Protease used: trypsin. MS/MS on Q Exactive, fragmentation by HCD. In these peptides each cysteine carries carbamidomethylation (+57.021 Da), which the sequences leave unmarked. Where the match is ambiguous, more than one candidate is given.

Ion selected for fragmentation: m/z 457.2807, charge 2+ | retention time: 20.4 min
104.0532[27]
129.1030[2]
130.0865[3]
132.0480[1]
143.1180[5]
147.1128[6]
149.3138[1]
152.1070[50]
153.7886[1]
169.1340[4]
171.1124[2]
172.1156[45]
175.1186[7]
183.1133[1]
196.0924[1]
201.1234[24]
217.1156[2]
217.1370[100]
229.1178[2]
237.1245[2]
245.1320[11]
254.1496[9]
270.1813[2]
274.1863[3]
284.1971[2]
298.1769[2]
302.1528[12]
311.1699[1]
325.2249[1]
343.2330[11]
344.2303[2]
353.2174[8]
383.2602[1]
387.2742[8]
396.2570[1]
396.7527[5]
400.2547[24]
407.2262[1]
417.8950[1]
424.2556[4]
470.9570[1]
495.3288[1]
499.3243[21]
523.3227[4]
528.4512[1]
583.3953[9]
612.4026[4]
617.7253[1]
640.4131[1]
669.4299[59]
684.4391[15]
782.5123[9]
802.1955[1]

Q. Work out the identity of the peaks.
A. y(1)+ +K (147.1128), y(2)+ +K[Crotonyl] (343.2330), y(3)+ +G (400.2547), y(4)+ +V (499.3243), y(5)+ +L (612.4026), y(6)+ +G (669.4299), y(7)+ +I (782.5123), b(2)+ +MI (245.1320), b(3)+ +G (302.1528), y(1)-H2O+ (129.1030), y(1)-NH3+ (130.0865), y(2)-H2O+ (325.2249), a(2)+ (217.1370), int(IG-CO) (143.1180), int(IG) (171.1124), int(GK[Crotonyl]) (254.1496), int(GLV) (270.1813), int(IGL) (284.1971), int(VGK[Crotonyl]) (353.2174), Imm-M (104.0532)

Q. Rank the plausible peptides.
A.
  MIGLVGK[Crotonyl]K - 99%

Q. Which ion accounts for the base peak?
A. m/z 217.1370 is due to a(2)+, that is, the first 2 residues (MI), charge 1+, minus CO.

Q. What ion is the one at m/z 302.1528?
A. mz=302.1528; ion=b(3)+; description=the first 3 residues (MIG), charge 1+

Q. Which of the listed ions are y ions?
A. y1, y2, y3, y4, y5, y6 and y7.

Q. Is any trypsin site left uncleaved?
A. None were missed.